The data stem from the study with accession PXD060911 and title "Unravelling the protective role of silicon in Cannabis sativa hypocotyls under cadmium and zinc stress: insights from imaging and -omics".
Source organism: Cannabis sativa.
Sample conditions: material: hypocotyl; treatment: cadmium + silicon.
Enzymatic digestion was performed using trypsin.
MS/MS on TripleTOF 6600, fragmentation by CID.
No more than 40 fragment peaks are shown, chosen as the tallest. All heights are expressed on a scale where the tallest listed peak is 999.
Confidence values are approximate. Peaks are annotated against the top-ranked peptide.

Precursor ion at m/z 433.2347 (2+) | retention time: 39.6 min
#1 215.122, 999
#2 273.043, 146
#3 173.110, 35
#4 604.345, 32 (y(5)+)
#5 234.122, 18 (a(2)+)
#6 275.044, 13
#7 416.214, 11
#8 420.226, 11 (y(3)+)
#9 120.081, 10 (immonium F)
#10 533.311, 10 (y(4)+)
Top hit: NFALSWK [0.90]
PTMs: none
Molecular formula: C42H60N10O10
Theoretical neutral mass: 864.4494 Da
Error: +6.3 ppm
Backbone bonds with an ion: 3 of 6